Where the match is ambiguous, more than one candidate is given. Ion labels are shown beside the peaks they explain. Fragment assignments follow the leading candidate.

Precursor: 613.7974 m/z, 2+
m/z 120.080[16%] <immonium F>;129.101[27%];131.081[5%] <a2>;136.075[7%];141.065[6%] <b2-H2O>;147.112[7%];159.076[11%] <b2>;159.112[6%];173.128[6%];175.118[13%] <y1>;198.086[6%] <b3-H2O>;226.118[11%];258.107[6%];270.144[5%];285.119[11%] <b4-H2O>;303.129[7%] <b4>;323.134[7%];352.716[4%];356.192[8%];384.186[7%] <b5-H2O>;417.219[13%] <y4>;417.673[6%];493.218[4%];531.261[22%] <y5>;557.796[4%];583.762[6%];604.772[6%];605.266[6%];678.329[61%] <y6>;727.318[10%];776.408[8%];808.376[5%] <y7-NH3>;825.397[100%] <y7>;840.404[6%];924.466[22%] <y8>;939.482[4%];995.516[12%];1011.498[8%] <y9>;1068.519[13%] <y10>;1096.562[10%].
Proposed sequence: GTGSVFFNGANR - 99%
Mods: none; Chemical formula: C53H79N17O17; Monoisotopic mass: 1225.5840 Da; Error: -3.0 ppm; Matched intensity: 65%; Cleavages seen: 8 of 11; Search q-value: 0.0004; Species: Flavobacterium johnsoniae; Termini: one end was not made by the enzyme; Order not fixed by the main ion series: G1-T2, G9-N11

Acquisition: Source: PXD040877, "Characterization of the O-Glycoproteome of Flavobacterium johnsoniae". Source organism: Flavobacterium johnsoniae UW101. Conditions of this sample: strain: UW101; extract: SDS-PAGE gel bands, trypsin digest. The digest was prepared with trypsin. Spectra from Orbitrap Fusion Lumos.